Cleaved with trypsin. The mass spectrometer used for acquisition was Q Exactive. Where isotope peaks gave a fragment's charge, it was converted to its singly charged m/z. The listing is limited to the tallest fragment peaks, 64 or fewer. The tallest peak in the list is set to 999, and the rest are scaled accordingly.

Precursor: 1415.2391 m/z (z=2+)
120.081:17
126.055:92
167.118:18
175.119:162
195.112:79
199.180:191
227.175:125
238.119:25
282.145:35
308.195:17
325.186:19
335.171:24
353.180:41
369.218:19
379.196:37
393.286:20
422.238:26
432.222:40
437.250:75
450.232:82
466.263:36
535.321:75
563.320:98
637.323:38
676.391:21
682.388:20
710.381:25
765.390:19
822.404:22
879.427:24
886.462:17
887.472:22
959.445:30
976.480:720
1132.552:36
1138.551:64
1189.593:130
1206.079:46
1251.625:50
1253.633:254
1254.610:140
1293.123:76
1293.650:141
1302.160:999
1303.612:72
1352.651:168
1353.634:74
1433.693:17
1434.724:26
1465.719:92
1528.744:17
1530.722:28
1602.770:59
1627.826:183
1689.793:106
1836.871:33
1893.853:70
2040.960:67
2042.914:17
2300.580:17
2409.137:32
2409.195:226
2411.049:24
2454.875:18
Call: LIPPPSALFGFSHLYGGVPGGQAEYVR [confident]
Monoisotopic mass: 2828.4650 Da; Error: -0.5 ppm; Explained intensity: 71%; Cleavages seen: 16 of 26
Fragment assignments: 120.08 is immonium F; 167.12 is int. PP-CO; 175.12 is y1+; 195.11 is int. PP; 199.18 is a2+; 227.18 is b2+; 282.15 is int. PPS; 308.20 is int. IPP; 353.18 is int. PPSA; 379.20 is int. PPPS; 437.25 is y3+; 450.23 is int. PPPSA; 466.26 is int. PPSAL; 563.32 is int. PPPSAL; 637.32 is y5+; 676.39 is b7+; 765.39 is y6+; 822.40 is y7+; 879.43 is y8+; 959.45 is y9-NH3+; 976.48 is y9+; 1189.59 is y12+; 1253.63 is y24++; 1293.65 is y25-NH3++; 1302.16 is y25++; 1352.65 is y13+; 1465.72 is y14+; 1836.87 is y17+; 2040.96 is y19+; 2409.20 is y23+